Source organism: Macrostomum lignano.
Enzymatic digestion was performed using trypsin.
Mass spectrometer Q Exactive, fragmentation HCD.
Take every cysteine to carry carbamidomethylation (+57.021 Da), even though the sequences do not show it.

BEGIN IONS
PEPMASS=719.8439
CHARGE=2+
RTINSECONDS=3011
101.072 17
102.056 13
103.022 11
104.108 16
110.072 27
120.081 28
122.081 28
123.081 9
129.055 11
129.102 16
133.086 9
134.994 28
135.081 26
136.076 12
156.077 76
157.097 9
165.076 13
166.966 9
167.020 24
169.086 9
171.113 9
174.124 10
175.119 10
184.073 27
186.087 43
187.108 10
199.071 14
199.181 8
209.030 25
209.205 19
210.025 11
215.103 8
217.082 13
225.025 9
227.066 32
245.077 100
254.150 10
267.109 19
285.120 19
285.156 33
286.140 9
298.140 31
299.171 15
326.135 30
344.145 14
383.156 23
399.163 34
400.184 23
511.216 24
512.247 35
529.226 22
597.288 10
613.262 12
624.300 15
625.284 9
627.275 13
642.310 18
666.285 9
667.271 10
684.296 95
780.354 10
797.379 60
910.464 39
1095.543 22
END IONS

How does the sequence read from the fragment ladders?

Neutral precursor mass: 1437.673 Da, from m/z 719.8439 at charge 2+.

y ions in order from the C-terminus, measured from water plus a proton (19.018):
y1 156.077: +137.059 = H
y2 285.120: +129.043 = E
y3 399.163: +114.043 = N
y4 512.247: +113.084 = L/I
y5 627.275: +115.028 = D
y6 684.296: +57.021 = G
y7 797.379: +113.083 = L/I
y8 910.464: +113.085 = L/I
y10 1095.543: +185.079 = a gap that may be A + N, or G + Q (this step gives no order)
Whole peptide (MH+) minus the last y ion: 343.14 = a stretch that the mass alone does not identify

b series (read from the N-terminus; start 1.007, a proton):
b2 245.077: +244.070 = a gap that may be D + E, or M(+15.99) + P (this step gives no order)
b3 344.145: +99.068 = V
b5 529.226: +185.081 = a gap that may be A + N, or G + Q (this step gives no order)
b6 642.310: +113.084 = L/I

These singly charged ions give only part of the sequence: [244.070 Da]V[185.081 Da]LLGDLNEH. L = Leu or Ile.

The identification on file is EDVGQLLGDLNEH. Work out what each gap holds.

The gap of 244.070 is ED, calculated 244.070.
The gap of 185.081 is GQ, calculated 185.080.
Its calculated mass is 1437.674 Da, and the precursor gives 1437.673.

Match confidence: almost certain, 99%
Peak identities: 245.077 = b2, 684.296 = y6, 156.077 = y1, 797.379 = y7, 186.087 = internal GQ, 910.464 = y8, 512.247 = y4, 399.163 = y3, 285.156 = internal VGQ, 227.066 = b2-H2O, 326.135 = b3-H2O, 110.072 = Imm-H, 511.216 = b5-H2O, 383.156 = b4-H2O, 400.184 = internal DVGQ, 1095.543 = y10, 529.226 = b5, 267.109 = y2-H2O, 285.120 = y2, 642.310 = b6, 101.072 = Imm-Q, 129.102 = internal VG-CO, 299.171 = internal GQL, 624.300 = b6-H2O, 344.145 = b3, 102.056 = a1, 217.082 = a2, 627.275 = y5, 187.108 = internal DV-CO, 667.271 = y6-NH3, 780.354 = y7-NH3, 171.113 = internal LG, 286.140 = internal LGD, 666.285 = y6-H2O, 625.284 = b6-NH3, 157.097 = internal VG, 215.103 = internal DV